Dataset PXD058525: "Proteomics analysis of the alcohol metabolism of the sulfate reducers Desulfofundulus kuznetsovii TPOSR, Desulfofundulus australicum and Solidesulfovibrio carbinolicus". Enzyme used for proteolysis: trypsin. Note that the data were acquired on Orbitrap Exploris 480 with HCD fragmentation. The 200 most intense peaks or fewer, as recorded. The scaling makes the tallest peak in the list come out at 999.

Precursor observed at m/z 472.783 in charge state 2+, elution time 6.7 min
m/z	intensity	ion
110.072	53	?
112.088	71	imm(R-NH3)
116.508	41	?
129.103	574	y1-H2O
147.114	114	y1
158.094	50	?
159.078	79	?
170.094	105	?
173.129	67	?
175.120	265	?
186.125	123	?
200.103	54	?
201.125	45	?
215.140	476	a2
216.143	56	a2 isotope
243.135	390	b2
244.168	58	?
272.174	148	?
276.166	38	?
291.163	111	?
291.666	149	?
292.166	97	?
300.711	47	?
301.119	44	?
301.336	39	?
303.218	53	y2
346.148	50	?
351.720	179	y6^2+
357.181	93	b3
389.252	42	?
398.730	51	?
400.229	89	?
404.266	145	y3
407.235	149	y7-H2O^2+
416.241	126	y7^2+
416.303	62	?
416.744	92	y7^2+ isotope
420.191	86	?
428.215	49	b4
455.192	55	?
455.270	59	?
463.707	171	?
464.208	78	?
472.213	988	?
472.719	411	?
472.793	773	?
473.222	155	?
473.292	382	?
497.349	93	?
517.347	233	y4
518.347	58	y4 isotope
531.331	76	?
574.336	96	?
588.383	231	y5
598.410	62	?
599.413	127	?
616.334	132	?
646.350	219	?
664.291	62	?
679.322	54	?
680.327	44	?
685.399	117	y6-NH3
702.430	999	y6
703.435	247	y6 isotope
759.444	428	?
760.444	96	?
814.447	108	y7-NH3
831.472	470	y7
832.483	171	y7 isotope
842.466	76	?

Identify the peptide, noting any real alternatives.
IENAITRK
Reliability: 99%

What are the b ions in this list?
b2, b3 and b4.

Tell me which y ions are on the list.
y1, y2, y3, y4, y5, y6 and y7.

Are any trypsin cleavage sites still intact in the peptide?
1, namely after R7.

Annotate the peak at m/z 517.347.
The identity of the m/z 517.347 peak is y4: the last 4 residues (ITRK), charge 1+.